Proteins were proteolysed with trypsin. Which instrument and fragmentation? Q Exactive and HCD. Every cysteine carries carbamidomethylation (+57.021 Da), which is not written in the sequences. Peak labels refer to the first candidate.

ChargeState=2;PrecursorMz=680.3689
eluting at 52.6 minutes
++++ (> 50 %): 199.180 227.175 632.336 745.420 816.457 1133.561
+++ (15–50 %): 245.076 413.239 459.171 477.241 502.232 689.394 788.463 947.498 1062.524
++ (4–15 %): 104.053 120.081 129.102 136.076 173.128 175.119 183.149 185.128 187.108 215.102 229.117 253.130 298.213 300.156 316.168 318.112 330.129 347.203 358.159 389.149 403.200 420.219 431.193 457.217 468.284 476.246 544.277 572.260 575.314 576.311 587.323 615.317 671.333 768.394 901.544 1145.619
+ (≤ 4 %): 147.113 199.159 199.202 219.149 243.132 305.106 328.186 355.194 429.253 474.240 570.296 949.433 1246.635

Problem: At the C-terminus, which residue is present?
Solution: Arginine [R].

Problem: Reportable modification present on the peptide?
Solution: Negative.

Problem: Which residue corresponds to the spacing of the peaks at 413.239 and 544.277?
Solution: The gap amounts to 131.038; the matching residue is methionine (M) at residue mass 131.040.

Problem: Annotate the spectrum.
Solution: 175.119 y1 +R, 347.203 y3 +TA, 476.246 y4 +E, 575.314 y5 +V, 632.336 y6 +G, 745.420 y7 +I, 816.457 y8 +A, 947.498 y9 +M, 1062.524 y10 +D, 1133.561 y11 +A, 1246.635 y12 +L, 227.175 b2 +LL, 298.213 b3 +A, 413.239 b4 +D, 544.277 b5 +M, 615.317 b6 +A, 199.180 a2, 587.323 a6, 185.128 int LA, 229.117 int VE, 300.156 int LAD, 316.168 int MAI, 318.112 int ADM, 389.149 int ADMA, 431.193 int LADM, 104.053 imm. M

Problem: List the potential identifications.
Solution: {"LLADMAIGVETAR": "99%"}

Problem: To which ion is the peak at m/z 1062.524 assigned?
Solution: m/z 1062.524, ion y10, the last 10 residues (DMAIGVETAR), charge 1+.